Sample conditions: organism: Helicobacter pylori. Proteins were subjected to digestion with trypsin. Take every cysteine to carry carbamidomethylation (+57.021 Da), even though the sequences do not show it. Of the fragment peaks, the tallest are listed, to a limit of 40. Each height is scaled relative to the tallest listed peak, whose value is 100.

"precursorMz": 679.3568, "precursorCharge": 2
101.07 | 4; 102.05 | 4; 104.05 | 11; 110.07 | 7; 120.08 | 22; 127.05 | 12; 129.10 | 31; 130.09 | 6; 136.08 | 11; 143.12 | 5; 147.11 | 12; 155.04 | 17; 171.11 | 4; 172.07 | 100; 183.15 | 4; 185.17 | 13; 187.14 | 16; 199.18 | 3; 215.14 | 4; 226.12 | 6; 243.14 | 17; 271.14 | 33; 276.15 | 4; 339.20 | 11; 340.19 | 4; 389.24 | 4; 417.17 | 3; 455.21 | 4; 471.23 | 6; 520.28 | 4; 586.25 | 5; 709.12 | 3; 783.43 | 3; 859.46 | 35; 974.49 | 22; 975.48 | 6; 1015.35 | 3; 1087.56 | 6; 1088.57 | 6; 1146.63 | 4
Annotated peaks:
  147.11 y(1) +K
  276.15 y(2) +E
  389.24 y(3) +I
  520.28 y(4) +M
  859.46 y(7) +PLE
  974.49 y(8) +D
  1087.56 y(9) +I
  172.07 b(2) +GN
  271.14 b(3) +V
  129.10 y(1)-H2O
  130.09 y(1)-NH3
  155.04 b(2)-NH3
  243.14 a(3)
  340.19 internal PLE
  455.21 internal DPLE
  471.23 internal PLEM
  102.05 imm E
  104.05 imm M
  1088.57 y(9) M+1
What it could be: {"GNVIDPLEMIEK": "99%"}
Elemental formula: C59H100N14O20S
Monoisotopic mass: 1356.6959 Da
Share of listed intensity explained: 68%
Cleavages seen: 8 of 11
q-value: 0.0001
Species: Helicobacter pylori